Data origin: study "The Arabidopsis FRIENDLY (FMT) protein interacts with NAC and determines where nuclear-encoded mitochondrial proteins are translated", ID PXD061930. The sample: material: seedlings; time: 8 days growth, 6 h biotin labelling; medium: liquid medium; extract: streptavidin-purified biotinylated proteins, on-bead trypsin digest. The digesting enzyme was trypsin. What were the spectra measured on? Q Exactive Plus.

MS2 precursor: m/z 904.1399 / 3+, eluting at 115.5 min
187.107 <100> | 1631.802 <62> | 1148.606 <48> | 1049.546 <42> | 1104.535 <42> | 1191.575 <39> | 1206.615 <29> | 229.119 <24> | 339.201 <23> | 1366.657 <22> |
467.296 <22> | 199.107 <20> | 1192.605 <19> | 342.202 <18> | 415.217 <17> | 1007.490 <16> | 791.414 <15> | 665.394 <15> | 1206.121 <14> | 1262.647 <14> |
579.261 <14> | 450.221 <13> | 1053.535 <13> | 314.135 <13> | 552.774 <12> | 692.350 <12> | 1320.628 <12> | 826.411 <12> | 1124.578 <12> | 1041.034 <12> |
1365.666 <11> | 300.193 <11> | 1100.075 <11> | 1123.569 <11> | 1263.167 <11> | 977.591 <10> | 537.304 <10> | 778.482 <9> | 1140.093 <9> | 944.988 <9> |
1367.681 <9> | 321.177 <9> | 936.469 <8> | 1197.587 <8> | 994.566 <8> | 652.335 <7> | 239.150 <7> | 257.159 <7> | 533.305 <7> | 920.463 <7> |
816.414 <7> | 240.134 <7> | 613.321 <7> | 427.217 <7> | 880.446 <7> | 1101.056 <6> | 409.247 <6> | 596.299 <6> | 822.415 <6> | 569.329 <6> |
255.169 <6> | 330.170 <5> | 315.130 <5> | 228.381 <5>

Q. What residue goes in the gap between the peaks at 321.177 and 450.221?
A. gap=129.044; residue=glutamate (E); residue mass=129.043

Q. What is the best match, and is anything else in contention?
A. SVIDPTPLQKPTLESPSEVLEESSK - 99%

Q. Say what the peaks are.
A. b2 187.107, internal PT 199.107, internal ID 229.119, internal QK 257.159, b3 300.193, internal DPT 314.135, y3 321.177, internal PLQ 339.201, internal EVL 342.202, internal PTPL 409.247, b4 415.217, internal IDPT 427.217, y4 450.221, internal PLQK 467.296, internal PTPLQ 537.304, y10++ 552.774, y5 579.261, y11++ 596.299, b6 613.321, internal PTPLQK 665.394, y6 692.350, y7 791.414, y15++ 816.414, y16++ 880.446, y8 920.463, y9 1007.490, y19-NH3++ 1041.034, y19++ 1049.546, y20++ 1100.075, y10 1104.535, y21-NH3++ 1140.093, y21++ 1148.606, y11 1191.575, y22-NH3++ 1197.587, y22++ 1206.121, y22++ isotope 1206.615, y23++ 1262.647, y12 1320.628, y15 1631.802

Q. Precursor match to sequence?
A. Calc. m/z 904.1393, error +0.7 ppm.

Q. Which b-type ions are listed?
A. b2, b3, b4 and b6.

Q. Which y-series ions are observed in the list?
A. y3, y4, y5, y6, y7, y8, y9, y10, y11, y12, y15, y16, y19, y20, y21, y22 and y23.